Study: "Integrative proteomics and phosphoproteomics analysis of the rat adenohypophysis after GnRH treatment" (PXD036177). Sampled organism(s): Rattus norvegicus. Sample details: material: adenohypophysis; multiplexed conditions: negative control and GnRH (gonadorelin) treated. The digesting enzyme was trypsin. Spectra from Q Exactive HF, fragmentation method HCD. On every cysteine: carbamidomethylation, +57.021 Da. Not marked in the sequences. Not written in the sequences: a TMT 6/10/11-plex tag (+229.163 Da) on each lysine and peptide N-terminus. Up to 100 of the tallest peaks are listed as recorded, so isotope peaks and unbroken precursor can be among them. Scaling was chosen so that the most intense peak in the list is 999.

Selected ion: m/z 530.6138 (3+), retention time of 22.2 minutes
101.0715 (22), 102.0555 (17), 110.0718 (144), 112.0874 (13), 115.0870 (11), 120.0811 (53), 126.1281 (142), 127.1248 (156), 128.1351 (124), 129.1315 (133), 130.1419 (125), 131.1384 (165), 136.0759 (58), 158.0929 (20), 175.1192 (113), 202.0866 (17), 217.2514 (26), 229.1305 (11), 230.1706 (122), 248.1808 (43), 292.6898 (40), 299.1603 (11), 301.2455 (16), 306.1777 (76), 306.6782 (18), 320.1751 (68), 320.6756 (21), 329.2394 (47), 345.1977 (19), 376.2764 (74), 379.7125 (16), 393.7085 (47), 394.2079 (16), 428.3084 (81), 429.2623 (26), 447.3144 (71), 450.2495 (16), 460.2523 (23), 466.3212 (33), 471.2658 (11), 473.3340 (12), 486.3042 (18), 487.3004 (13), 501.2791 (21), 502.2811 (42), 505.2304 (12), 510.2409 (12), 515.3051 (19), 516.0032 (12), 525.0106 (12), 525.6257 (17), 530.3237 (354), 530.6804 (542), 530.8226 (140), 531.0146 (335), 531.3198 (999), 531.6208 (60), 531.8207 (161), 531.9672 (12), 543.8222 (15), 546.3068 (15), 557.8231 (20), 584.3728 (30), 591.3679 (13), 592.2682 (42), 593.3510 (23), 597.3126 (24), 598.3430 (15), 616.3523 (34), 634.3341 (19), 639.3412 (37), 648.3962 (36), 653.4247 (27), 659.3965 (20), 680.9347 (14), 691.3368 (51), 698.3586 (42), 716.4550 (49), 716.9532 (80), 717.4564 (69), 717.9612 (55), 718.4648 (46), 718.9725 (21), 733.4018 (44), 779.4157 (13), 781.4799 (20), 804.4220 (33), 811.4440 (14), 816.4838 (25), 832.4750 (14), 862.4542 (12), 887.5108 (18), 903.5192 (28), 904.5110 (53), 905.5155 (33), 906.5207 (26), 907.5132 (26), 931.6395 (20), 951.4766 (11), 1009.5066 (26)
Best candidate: ANSHFLVSAGSDR [confident, 99%]
Modified residues: only the fixed ones
Calculated monoisotopic mass: 1588.8161 Da
Precursor error: +2.2 ppm
Explained intensity: 27%
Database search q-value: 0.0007
Organism: Rattus norvegicus
Fragment matches:
immonium H	110.0718
immonium R-NH3	112.0874
immonium F	120.0811
tag reporter	126.1281
tag reporter	127.1248
tag reporter	128.1351
tag reporter	129.1315
tag reporter	130.1419
tag reporter	131.1384
y1-NH3+	158.0929
y1+	175.1192
intact tag	230.1706
b4++	320.1751
b4++ isotope	320.6756
b5++	393.7085
b5++ isotope	394.2079
b6++	450.2495
b3+	502.2811
y5+	505.2304
y6+	592.2682
b4+	639.3412
y7+	691.3368
y8+	804.4220